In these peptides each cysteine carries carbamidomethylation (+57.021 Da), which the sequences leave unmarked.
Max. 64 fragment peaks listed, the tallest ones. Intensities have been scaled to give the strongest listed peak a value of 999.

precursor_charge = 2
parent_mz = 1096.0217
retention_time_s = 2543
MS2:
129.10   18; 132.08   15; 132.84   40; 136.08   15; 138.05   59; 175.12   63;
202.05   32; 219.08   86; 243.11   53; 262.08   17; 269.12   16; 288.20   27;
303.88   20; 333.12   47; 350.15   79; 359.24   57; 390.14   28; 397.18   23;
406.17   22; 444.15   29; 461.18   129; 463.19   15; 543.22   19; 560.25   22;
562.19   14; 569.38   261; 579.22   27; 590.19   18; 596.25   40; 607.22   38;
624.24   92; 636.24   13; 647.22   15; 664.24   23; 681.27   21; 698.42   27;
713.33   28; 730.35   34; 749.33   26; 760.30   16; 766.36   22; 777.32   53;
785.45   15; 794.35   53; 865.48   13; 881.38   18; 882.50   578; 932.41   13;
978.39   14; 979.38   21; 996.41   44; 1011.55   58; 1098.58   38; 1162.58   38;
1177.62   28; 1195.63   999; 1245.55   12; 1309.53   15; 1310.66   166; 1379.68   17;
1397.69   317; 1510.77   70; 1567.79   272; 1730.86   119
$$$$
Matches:
* AM[Oxidation]NQYGLSDPSEPSEPIALR [99%]
PTMs: oxidation on M2; Chemical formula: C93H147N25O34S; Precursor error: +1.2 ppm; Explained intensity: 89%; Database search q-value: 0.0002; Source protein: Myomesin-3 (MYOM3, Q5VTT5); Location: 577-596; Protein's organism: Homo sapiens; Measured neutral mass: 2190.029 Da
Peaks accounted for: Imm-Y = 136.08; y1 = 175.12; b2 = 219.08; internal NQ = 243.11; internal M[Oxidation]N = 262.08; b3-CH4SO = 269.12; y2 = 288.20; b3 = 333.12; y3 = 359.24; internal M[Oxidation]NQ = 390.14; b4-CH4SO = 397.18; internal NQY = 406.17; b4-NH3 = 444.15; b4 = 461.18; internal NQYG = 463.19; b5-CH4SO = 560.25; y5 = 569.38; a5 = 596.25; b5-NH3 = 607.22; b5 = 624.24; b6-NH3 = 664.24; b6 = 681.27; y6 = 698.42; b7-CH4SO = 730.35; a7 = 766.36; b7-NH3 = 777.32; y7 = 785.45; b7 = 794.35; y8-NH3 = 865.48; b8 = 881.38; y8 = 882.50; b9-CH4SO = 932.41; b9-H2O = 978.39; b9-NH3 = 979.38; b9 = 996.41; y9 = 1011.55; y10 = 1098.58; y11-H2O = 1177.62; y11 = 1195.63; b12 = 1309.53; y12 = 1310.66; y13-H2O = 1379.68; y13 = 1397.69; y14 = 1510.77; y15 = 1567.79; y16 = 1730.86

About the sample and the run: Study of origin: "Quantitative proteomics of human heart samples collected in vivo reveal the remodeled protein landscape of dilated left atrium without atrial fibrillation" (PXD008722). Derived from Homo sapiens. The protease here was trypsin. Spectra were recorded on Q Exactive using HCD fragmentation.